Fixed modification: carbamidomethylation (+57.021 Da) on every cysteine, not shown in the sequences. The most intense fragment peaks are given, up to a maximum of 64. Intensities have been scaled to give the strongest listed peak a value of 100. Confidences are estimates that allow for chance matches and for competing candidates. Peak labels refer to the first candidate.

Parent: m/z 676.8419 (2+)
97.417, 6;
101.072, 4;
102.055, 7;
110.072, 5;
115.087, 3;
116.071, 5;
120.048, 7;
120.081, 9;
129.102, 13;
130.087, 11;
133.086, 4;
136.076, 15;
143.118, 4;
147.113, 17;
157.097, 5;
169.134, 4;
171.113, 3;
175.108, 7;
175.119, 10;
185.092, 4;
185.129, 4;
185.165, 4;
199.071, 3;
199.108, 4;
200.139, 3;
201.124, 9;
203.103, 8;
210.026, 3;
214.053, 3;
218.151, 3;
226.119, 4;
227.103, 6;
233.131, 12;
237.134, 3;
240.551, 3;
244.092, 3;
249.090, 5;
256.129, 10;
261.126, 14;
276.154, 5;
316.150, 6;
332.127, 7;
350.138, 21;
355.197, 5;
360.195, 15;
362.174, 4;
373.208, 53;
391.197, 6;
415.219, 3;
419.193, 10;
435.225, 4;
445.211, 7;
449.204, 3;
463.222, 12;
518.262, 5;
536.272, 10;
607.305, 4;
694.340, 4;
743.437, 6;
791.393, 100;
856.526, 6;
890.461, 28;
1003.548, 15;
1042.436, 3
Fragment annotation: y1 147.11, y2 276.15, y3 373.21, y4 536.27, y5 607.31, y6 694.34, y7 791.39, y8 890.46, y9 1003.55, b2 203.10, b3 350.14, b4 463.22, y1-H2O 129.10, y1-NH3 130.09, y3-H2O 355.20, y4-H2O 518.26, b2-H2O 185.09, b3-H2O 332.13, b4-H2O 445.21, a2 175.11, a4 435.23, int(PE-CO) 199.11, int(PE) 227.10, int(M(+15.99)I-CO) 233.13, int(TM(+15.99)) 249.09, int(PSA) 256.13, int(M(+15.99)I) 261.13, int(M(+15.99)IV) 360.20, int(TM(+15.99)I) 362.17, int(PSAY) 419.19, immonium E 102.06, immonium Y 136.08
Peptide: TTM(+15.99)IVPSAYPEK, confident, 99%
Mods: oxidation on M3
Elemental formula: C60H97N13O20S
Share of listed intensity explained: 74%
Bond coverage: 10 of 11
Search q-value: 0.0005
Protein match: Rho GTPase-activating protein 29 (Arhgap29, Q8CGF1)
Protein positions: 1104-1115
Order not shown by the fragments: none

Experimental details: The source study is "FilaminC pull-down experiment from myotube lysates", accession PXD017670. Species listed for the study: Homo sapiens and Mus musculus. Recorded for this sample: strain: C2 myotubes; material: myotube lysate pull-down eluate (gel band). Proteolysis: trypsin. Acquisition instrument: Q Exactive. The peak lists were processed by MaxQuant, which moves fragments of known charge to their 1+ m/z.